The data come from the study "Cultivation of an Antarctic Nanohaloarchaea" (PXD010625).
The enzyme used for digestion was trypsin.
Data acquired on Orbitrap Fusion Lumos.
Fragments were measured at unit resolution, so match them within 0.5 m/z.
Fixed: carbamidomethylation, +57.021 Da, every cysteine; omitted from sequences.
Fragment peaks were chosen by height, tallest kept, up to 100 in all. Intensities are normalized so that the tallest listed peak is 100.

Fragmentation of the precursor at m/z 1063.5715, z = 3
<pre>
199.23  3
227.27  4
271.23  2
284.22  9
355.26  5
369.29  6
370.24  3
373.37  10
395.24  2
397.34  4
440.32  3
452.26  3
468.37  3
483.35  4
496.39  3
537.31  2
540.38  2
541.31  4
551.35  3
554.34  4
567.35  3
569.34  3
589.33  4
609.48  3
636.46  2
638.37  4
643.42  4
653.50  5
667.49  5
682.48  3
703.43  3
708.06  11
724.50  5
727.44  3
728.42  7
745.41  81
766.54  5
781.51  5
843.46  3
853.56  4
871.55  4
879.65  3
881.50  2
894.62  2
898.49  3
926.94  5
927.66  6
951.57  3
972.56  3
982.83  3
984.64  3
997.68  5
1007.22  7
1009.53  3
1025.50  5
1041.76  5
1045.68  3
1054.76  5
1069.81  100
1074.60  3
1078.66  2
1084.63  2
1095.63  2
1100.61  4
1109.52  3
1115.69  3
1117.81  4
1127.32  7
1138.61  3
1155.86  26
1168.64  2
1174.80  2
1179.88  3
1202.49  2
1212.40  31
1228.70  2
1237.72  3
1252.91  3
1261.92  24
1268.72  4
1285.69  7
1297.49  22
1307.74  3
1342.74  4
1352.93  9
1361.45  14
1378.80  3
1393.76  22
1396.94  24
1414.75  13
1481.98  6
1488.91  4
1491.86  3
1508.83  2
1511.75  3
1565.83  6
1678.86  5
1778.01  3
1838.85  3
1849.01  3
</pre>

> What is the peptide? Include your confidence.
#1 LLGIAQAVLGDPSLVVLDEPASGLDPGMRER | almost certain

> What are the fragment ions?
b2+ 227.27, b3+ 284.22, y6++ 373.37, b4+ 397.34, b5+ 468.37, b7+ 667.49, y13++ 708.06, b15++ 724.50, y6-H2O+ 727.44, y6-NH3+ 728.42, y6+ 745.41, b8+ 766.54, y16++ 871.55, b9+ 879.65, y20++ 1069.81, y21++ 1127.32, y22++ 1155.86, y23++ 1212.40, y24++ 1261.92, y12+ 1285.69, y25++ 1297.49, y26++ 1361.45, y27++ 1396.94, y13+ 1414.75, y29++ 1481.98, y14-H2O+ 1511.75